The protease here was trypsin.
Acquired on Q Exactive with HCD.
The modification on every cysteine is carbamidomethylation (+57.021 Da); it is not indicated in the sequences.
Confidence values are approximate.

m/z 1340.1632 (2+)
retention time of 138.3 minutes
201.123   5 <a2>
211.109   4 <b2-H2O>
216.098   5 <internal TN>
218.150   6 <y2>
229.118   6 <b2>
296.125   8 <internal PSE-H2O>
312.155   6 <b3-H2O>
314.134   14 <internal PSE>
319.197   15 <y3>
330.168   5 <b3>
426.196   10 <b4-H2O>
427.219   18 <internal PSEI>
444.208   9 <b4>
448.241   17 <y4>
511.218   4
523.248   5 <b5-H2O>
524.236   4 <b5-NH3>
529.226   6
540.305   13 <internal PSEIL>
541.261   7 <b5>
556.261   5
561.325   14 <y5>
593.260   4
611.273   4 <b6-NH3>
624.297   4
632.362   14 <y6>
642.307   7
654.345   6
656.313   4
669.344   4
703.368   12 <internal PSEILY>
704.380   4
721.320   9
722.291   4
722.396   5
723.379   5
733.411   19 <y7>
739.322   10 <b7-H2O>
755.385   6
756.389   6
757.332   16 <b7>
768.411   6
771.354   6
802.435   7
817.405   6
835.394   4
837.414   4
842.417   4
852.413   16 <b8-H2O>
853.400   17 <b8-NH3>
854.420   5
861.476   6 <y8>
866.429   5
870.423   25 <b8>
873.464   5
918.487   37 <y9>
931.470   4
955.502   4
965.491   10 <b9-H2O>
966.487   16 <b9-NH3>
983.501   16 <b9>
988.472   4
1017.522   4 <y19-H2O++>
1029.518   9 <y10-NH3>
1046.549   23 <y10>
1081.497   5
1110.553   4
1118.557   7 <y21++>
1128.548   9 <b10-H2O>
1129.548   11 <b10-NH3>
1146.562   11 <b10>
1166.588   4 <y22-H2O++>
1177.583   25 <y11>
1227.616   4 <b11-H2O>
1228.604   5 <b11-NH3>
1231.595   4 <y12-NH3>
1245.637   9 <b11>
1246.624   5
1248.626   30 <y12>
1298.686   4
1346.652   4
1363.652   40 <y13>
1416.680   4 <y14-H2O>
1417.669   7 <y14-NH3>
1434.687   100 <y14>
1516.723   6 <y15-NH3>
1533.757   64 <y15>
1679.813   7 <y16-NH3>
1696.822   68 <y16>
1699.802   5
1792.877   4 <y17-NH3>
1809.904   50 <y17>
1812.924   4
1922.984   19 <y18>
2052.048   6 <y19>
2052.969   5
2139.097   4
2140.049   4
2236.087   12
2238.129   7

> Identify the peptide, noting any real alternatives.
EVTNPSEILYVADAMQGQTALETAK
Chance of being right: 99%

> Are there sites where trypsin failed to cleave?
Zero missed sites.

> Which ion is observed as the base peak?
What appears at m/z 1434.687 is y14, namely the last 14 residues (ADAMQGQTALETAK), charge 1+.

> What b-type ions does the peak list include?
b2, b3, b4, b5, b7, b8, b9, b10 and b11.